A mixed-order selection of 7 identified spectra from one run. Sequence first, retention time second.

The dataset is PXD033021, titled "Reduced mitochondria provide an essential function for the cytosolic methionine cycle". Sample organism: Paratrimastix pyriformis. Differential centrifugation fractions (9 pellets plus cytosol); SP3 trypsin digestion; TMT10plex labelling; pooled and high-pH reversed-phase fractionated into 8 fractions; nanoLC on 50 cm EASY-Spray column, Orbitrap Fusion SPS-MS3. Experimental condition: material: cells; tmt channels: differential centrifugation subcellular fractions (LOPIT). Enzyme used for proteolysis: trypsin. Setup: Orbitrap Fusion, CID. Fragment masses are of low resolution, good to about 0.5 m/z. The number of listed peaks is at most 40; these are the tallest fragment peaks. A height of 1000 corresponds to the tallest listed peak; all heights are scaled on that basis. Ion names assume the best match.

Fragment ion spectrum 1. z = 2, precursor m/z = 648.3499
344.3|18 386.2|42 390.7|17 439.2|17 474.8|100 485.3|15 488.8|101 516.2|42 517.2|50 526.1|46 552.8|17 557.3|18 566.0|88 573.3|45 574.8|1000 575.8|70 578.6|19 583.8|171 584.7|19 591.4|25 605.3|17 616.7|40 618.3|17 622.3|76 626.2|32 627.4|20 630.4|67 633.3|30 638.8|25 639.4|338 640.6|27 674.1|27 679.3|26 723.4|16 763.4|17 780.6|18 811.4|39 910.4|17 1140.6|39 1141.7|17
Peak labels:
574.8	b9^2+
639.4	precursor-H2O^2+
488.8	b7^2+
566.0	b9-H2O^2+
622.3	b3
573.3	y6
386.2	b1
516.2	y5
811.4	y8
605.3	b3-NH3
485.3	b2
Peptide: (tmt)-RVHTGPVGDE
Reliability: 0.99
Elution time: 36.1 minutes

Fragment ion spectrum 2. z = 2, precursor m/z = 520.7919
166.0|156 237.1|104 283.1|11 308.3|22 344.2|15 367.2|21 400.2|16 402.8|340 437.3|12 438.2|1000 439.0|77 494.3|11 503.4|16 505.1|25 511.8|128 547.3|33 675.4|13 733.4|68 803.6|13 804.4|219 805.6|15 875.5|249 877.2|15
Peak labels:
875.5	b6
804.4	b5
166.0	y1
511.8	precursor-H2O^2+
237.1	y2
733.4	b4
547.3	b3
308.3	y3
400.2	b2
805.6	b5 isotope
Peptide: (tmt)-AVFWAAF
Reliability: 0.99
Elution time: 164.4 minutes

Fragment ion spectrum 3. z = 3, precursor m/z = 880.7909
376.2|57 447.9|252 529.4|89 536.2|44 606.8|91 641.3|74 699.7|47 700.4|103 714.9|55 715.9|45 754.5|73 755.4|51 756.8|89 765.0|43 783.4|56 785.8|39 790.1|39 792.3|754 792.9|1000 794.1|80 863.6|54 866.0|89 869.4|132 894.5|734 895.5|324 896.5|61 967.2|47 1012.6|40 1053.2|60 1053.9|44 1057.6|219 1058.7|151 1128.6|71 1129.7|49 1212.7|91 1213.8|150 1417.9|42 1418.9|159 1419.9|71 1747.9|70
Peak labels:
792.3	b12^2+
894.5	y5
895.5	y5 isotope
447.9	y5^2+
1057.6	y6
1058.7	y6 isotope
1212.7	b9
606.8	b9^2+
756.8	b11^2+
529.4	y6^2+
641.3	b4
754.5	b5
1128.6	y7
1053.2	b16^2+
376.2	y1
783.4	b12-H2O^2+
714.9	y9^2+
1129.7	y7 isotope
699.7	b10^2+
1012.6	b7
Peptide: (tmt)-NALLLEEEAWNAYPNFC(cam)K(tmt)
Reliability: 0.99
Elution time: 146.4 minutes

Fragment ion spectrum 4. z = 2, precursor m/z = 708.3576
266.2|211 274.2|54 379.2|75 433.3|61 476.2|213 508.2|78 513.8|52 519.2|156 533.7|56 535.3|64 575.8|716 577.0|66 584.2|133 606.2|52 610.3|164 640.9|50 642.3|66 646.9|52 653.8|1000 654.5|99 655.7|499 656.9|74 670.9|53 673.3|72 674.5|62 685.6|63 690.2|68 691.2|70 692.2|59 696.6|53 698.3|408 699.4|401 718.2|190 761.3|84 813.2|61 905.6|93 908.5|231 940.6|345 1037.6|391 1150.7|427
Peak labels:
1150.7	b8
698.3	b4
1037.6	b7
908.5	b6
266.2	y2
718.2	y6
508.2	y4
379.2	y3
535.3	b3
Peptide: (tmt)-FASYPIELC(cam)S
Reliability: 0.99
Elution time: 137.2 minutes

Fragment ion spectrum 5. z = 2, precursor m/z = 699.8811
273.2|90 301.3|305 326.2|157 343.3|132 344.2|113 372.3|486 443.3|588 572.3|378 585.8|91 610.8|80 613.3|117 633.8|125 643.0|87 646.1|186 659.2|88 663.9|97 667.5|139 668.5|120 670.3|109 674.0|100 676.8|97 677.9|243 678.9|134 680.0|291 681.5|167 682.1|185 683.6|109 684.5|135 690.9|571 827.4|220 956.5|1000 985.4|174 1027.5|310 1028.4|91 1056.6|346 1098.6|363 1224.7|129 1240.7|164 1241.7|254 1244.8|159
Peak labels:
956.5	y10
443.3	b3
690.9	precursor-H2O^2+
372.3	b2
572.3	y6
1098.6	y12
1056.6	b10
1027.5	y11
301.3	b1
827.4	b7
985.4	b9
326.2	y3-NH3
343.3	y3
1224.7	b12
1028.4	y11 isotope
273.2	a1
Peptide: (tmt)-AAAPGTESAAPAR
Reliability: 0.99
Elution time: 44.1 minutes

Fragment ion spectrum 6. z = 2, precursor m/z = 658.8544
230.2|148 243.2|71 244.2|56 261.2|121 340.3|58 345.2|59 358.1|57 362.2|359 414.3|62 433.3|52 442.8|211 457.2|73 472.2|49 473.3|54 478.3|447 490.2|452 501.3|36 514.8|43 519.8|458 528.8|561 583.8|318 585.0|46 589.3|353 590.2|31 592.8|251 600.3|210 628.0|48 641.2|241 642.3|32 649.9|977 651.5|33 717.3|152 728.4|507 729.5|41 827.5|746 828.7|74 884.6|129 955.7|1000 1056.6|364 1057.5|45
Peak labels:
649.9	precursor-H2O^2+
827.5	b6
728.4	b5
490.2	y5
1056.6	b9
362.2	y3
589.3	y6
600.3	b4
717.3	y7
884.6	b7
261.2	y2
243.2	y2-H2O
345.2	y3-NH3
358.1	a2
433.3	y4
472.2	y5-H2O
1057.5	b9 isotope
729.5	b5 isotope
501.3	b3
590.2	y6 isotope
Peptide: (tmt)-GVDVQVGATQN
Reliability: 0.99
Elution time: 81.7 minutes

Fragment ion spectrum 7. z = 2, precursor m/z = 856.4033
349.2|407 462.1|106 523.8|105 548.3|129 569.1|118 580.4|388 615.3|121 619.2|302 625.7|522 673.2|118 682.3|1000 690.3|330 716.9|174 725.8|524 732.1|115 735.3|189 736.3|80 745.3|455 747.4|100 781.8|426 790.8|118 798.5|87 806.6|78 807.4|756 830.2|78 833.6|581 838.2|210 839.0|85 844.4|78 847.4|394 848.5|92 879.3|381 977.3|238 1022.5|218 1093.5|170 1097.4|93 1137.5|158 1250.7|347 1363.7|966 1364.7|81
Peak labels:
1363.7	b11
349.2	y3
847.4	precursor-H2O^2+
1250.7	b10
690.3	b5
619.2	b4
977.3	b8
1022.5	y9
735.3	y6
1093.5	y10
1137.5	b9
548.3	b3
462.1	y4
747.4	b6
1364.7	b11 isotope
736.3	y6 isotope
830.2	b7-H2O
Peptide: (tmt)-SC(cam)AAAGTEC(cam)LISGW
Reliability: 0.99
Elution time: 130.1 minutes